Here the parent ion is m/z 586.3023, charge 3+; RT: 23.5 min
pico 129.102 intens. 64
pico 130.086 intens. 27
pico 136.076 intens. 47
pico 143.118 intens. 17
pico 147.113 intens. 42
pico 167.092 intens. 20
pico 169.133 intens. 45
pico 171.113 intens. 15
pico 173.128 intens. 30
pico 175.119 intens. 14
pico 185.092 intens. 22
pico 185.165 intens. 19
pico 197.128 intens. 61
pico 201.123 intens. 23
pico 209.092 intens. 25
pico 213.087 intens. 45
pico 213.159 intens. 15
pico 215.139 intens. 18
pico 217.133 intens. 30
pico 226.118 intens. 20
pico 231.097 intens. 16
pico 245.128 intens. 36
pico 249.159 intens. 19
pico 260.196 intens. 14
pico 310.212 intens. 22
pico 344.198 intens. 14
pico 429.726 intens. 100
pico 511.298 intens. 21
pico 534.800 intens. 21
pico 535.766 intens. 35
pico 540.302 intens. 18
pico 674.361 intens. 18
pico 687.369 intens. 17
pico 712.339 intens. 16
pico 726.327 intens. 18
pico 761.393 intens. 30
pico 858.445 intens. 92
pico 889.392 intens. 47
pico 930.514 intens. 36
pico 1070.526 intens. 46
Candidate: FPVLTEPDPSYH[Carbamidomethyl]GLK
Estimated confidence: 0.75
Competing matches: anything else (prob. 0.25)
Marked peaks: 429.73: y7^2+, 858.45: y7, 129.10: y1-18, 197.13: internal-PV, 136.08: immonium Y, 1070.53: y9, 213.09: internal-PD, 169.13: internal-PV-28, 147.11: y1, 245.13: b2, 535.77: y9^2+, 761.39: y6, 217.13: a2, 130.09: y1-17, 185.09: internal-PS, 310.21: internal-PVL, 511.30: y4, 185.17: internal-VL-28, 674.36: y5, 540.30: internal-PVLTE, 215.14: internal-LT, 143.12: internal-GL-28, 687.37: b6, 712.34: internal-PSYH[Carbamidomethyl]GL, 231.10: internal-TE, 171.11: internal-GL, 213.16: internal-VL, 344.20: b3, 260.20: y2

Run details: Recorded for this sample: organism: SEM1b microbial consortium (Ruminiclostridium thermocellum, Coprothermobacter proteolyticus, Methanothermobacter thermautotrophicus and others); material: cells from culture; medium: spruce cellulose medium; time: 13 h. Digested with trypsin. Fragmentation by HCD; spectra measured on Q Exactive.